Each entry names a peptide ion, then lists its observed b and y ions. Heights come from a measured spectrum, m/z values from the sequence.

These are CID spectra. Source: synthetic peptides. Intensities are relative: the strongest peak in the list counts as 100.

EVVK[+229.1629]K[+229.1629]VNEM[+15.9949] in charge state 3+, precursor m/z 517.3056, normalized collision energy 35
mass=571.389;height=100 (b6²⁺)
mass=692.932;height=82 (b8²⁺)
mass=628.411;height=68 (b7²⁺)
mass=409.139;height=59 (y3)
mass=611.865;height=34 (y6²⁺)
mass=685.445;height=27 (b4)
mass=433.236;height=23 (y5²⁺)
mass=166.053;height=19 (y1)
mass=295.096;height=19 (y2)
mass=661.399;height=18 (y7²⁺)
mass=865.465;height=9 (y5)
mass=343.226;height=6 (b4²⁺)
mass=229.118;height=5 (b2)
mass=521.855;height=5 (b5²⁺)
mass=328.187;height=3 (b3)

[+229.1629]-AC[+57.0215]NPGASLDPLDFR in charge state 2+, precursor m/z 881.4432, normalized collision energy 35
mass=1115.535;height=100 (b9)
mass=647.351;height=95 (y5)
mass=322.187;height=29 (y2)
mass=1440.699;height=29 (b12)
mass=575.281;height=8 (b3)
mass=1187.605;height=6 (y11)
mass=800.392;height=4 (b6)
mass=1000.508;height=3 (b8)
mass=461.238;height=2 (b2)
mass=962.494;height=2 (y8)
mass=1325.672;height=2 (b11)
mass=1587.767;height=2 (b13)
mass=729.355;height=1 (b5)
mass=887.424;height=1 (b7)
mass=1301.648;height=1 (y12)
mass=1461.679;height=1 (y13)

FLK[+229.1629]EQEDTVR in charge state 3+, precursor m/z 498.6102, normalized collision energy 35
mass=617.335;height=100 (y8²⁺)
mass=619.305;height=54 (y5)
mass=660.356;height=44 (b9²⁺)
mass=618.418;height=33 (b3)
mass=490.262;height=25 (y4)
mass=747.460;height=21 (b4)
mass=438.263;height=14 (b5²⁺)
mass=175.119;height=13 (y1)
mass=261.160;height=12 (b2)
mass=310.156;height=12 (y5²⁺)
mass=374.234;height=12 (b4²⁺)
mass=375.235;height=10 (y3)
mass=673.878;height=8 (y9²⁺)
mass=560.298;height=5 (b7²⁺)
mass=876.406;height=5 (y7)
mass=274.187;height=3 (y2)
mass=610.822;height=2 (b8²⁺)

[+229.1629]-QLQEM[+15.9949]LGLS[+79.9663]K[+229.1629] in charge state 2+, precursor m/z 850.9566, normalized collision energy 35
mass=728.414;height=100 (b4)
mass=376.276;height=98 (y1)
mass=615.804;height=62 (y8²⁺)
mass=471.313;height=56 (b2)
mass=988.534;height=54 (b6)
mass=875.449;height=52 (b5)
mass=358.229;height=47 (b1)
mass=599.371;height=44 (b3)
mass=1158.639;height=35 (b8)
mass=713.380;height=30 (y4)
mass=826.464;height=30 (y5)
mass=1045.555;height=24 (b7)
mass=973.499;height=18 (y6)
mass=1343.684;height=18 (y9)
mass=543.274;height=17 (y2)
mass=656.358;height=17 (y3)
mass=1325.637;height=11 (b9)
mass=1102.542;height=7 (y7)
mass=1230.600;height=6 (y8)
mass=672.346;height=1 (y9²⁺)

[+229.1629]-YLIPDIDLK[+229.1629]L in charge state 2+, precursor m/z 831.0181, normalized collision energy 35
mass=1042.635;height=100 (y7)
mass=619.402;height=76 (b3)
mass=506.318;height=58 (b2)
mass=602.444;height=44 (y3)
mass=393.234;height=24 (b1)
mass=765.471;height=24 (b9²⁺)
mass=1059.592;height=24 (b7)
mass=1155.719;height=15 (y8)
mass=1268.803;height=11 (y9)
mass=489.360;height=8 (y2)
mass=717.471;height=7 (y4)
mass=831.481;height=4 (b5)
mass=945.582;height=4 (y6)
mass=830.555;height=3 (y5)
mass=944.565;height=3 (b6)
mass=1172.676;height=2 (b8)
mass=716.454;height=1 (b4)

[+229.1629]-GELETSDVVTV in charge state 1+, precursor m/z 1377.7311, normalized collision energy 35
mass=1159.604;height=100 (b9)
mass=961.468;height=93 (b7)
mass=1060.536;height=75 (b8)
mass=1260.652;height=26 (b10)
mass=658.361;height=14 (b4)
mass=759.409;height=9 (b5)
mass=846.441;height=6 (b6)
mass=529.318;height=4 (b3)
mass=962.504;height=4 (y9)
mass=416.234;height=3 (b2)

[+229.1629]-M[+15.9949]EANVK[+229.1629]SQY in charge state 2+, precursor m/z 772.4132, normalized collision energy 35
mass=681.876;height=100 (b8²⁺)
mass=1038.578;height=56 (y7)
mass=691.328;height=44 (b4)
mass=754.430;height=44 (y4)
mass=574.331;height=33 (b6²⁺)
mass=967.541;height=33 (y6)
mass=1167.621;height=33 (y8)
mass=506.248;height=22 (b2)
mass=853.498;height=22 (y5)
mass=577.285;height=11 (b3)
mass=617.847;height=11 (b7²⁺)
mass=790.397;height=11 (b5)

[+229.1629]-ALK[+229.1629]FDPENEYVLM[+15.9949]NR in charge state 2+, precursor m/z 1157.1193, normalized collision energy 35
mass=1033.645;height=100 (b5)
mass=1280.594;height=58 (y10)
mass=918.618;height=4 (b4)
mass=1054.499;height=4 (y8)
mass=1259.740;height=4 (b7)
mass=771.549;height=3 (b3)
mass=811.413;height=3 (y6)
mass=882.982;height=3 (b11²⁺)
mass=939.524;height=3 (b12²⁺)
mass=1007.019;height=3 (y14²⁺)
mass=1070.063;height=3 (b14²⁺)
mass=1130.697;height=3 (b6)
mass=1502.826;height=3 (b9)
mass=1373.783;height=2 (b8)
mass=1395.621;height=2 (y11)
mass=1542.689;height=2 (y12)
mass=1764.957;height=1 (b11)
mass=1878.041;height=1 (b12)

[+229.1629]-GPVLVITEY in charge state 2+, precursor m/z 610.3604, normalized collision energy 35
mass=808.549;height=100 (b6)
mass=695.465;height=81 (b5)
mass=412.171;height=56 (y3)
mass=909.597;height=50 (b7)
mass=525.255;height=44 (y4)
mass=1038.640;height=19 (b8)
mass=311.124;height=12 (y2)
mass=624.324;height=12 (y5)
mass=483.313;height=6 (b3)

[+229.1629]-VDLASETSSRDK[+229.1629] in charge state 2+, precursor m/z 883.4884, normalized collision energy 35
mass=661.859;height=100 (y10²⁺)
mass=695.854;height=69 (b11²⁺)
mass=444.266;height=66 (b2)
mass=1390.701;height=63 (b11)
mass=376.276;height=62 (y1)
mass=1322.711;height=47 (y10)
mass=844.461;height=29 (b6)
mass=922.516;height=26 (y6)
mass=1138.590;height=20 (y8)
mass=1209.627;height=18 (y9)
mass=628.387;height=17 (b4)
mass=557.350;height=16 (b3)
mass=1437.738;height=15 (y11)
mass=719.373;height=10 (y11²⁺)
mass=647.404;height=8 (y3)
mass=329.239;height=7 (b1)
mass=491.303;height=7 (y2)
mass=821.468;height=7 (y5)
mass=1051.558;height=7 (y7)
mass=638.341;height=6 (b10²⁺)
mass=715.419;height=6 (b5)
mass=1275.674;height=6 (b10)
mass=945.509;height=5 (b7)
mass=734.436;height=4 (y4)
mass=569.799;height=2 (y8²⁺)
mass=605.317;height=2 (y9²⁺)
mass=1032.541;height=2 (b8)
mass=1119.573;height=1 (b9)